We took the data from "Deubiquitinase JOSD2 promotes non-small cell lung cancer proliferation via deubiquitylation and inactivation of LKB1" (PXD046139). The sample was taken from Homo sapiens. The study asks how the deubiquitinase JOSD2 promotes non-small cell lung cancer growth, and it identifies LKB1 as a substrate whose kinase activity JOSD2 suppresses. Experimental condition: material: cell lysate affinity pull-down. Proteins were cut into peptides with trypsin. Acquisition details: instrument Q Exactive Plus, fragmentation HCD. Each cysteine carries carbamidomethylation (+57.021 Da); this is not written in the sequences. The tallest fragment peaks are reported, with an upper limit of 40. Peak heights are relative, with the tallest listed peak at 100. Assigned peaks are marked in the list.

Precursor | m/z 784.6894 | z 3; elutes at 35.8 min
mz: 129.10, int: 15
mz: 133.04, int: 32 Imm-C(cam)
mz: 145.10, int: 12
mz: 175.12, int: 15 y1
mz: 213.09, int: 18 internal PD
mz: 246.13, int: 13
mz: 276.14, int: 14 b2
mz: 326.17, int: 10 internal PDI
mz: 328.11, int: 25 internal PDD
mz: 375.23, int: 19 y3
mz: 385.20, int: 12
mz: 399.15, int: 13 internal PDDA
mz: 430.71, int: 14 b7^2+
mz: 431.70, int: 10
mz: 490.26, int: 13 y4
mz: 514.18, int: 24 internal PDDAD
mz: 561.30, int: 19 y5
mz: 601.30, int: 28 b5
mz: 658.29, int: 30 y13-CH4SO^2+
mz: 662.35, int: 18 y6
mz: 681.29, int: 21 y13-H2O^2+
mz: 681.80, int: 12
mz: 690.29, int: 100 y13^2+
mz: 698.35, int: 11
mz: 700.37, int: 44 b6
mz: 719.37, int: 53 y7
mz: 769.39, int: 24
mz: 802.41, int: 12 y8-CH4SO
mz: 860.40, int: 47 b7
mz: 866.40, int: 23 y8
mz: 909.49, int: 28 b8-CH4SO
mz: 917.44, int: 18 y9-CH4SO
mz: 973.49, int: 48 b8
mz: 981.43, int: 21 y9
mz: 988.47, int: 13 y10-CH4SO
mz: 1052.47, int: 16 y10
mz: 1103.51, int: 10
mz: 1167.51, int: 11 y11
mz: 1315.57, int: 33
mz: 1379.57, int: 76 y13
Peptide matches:
1) M[Oxidation]KPDIVCIPDDADM[Oxidation]GTADSLR	0.99
Mods: oxidation on M1 and oxidation on M14
Theoretical neutral mass: 2351.0443 Da
Precursor error: +0.9 ppm
Bonds covered: 15 of 20
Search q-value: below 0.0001
Species: Homo sapiens
Neutral mass: 2351.046 Da
Residues the ladder does not order: M1-K2, P3-I5, P9-D10, S19-L20